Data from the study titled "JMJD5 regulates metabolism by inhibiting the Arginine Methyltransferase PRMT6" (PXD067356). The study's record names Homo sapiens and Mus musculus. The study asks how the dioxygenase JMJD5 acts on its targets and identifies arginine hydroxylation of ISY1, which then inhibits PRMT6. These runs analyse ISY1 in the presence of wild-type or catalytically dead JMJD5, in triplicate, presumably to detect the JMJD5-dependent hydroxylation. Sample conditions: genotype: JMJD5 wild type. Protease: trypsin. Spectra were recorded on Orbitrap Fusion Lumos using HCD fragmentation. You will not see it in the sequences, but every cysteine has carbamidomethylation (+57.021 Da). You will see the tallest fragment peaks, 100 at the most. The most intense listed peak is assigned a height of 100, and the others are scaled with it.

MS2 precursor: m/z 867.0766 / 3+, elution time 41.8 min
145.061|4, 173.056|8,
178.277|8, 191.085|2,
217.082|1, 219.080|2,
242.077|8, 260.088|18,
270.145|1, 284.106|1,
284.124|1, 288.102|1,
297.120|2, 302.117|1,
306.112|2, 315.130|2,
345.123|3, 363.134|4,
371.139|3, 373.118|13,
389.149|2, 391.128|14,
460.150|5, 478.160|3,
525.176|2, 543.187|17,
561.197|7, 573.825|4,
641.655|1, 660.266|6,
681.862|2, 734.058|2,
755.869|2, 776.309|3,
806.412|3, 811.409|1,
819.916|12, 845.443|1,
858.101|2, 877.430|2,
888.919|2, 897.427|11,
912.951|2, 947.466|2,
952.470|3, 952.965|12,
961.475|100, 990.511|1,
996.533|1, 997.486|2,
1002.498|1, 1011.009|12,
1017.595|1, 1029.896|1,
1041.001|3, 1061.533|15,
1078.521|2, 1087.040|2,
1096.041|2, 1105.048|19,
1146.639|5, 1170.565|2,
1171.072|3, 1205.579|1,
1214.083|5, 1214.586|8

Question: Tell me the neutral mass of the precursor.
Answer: First m/z − 1.00728, then × 3: 2598.208 Da.

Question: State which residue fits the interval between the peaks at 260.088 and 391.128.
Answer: The gap equals 131.040 and corresponds to methionine (M), which has a residue mass of 131.040.

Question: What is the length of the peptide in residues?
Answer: 22 residues in total.

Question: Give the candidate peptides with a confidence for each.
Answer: [Carbamyl]-ESMSTVPADFETDESVLMRRQK, 90%

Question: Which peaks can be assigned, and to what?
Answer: 961.48: y16^2, 1105.05: y19^2, 260.09: b2, 1061.53: y18^2, 391.13: b3, 373.12: b3-H2O, 819.92: y13^2, 952.97: y16-NH3^2, 1011.01: y17^2, 1214.59: y21^2+i, 242.08: b2-H2O, 173.06: b1, 561.20: b5-H2O, 660.27: b6-H2O, 1146.64: y9, 1214.08: y21^2, 460.15: b4-H2O, 573.83: y9^2, 363.13: a3, 145.06: a1, 952.47: y16-H2O^2, 1171.07: y20^2+i, 478.16: b4, 681.86: y11^2, 912.95: y15^2, 877.43: y14^2, 306.11: int SMS, 219.08: int SM, 1096.04: y19-H2O^2, 191.09: int SM-CO, 1170.57: y20^2, 811.41: y13-NH3^2, 284.12: int PAD, 288.10: int SMS-H2O, 1002.50: y17-NH3^2, 1017.60: y8, 1205.58: y21-NH3^2, 217.08: int TD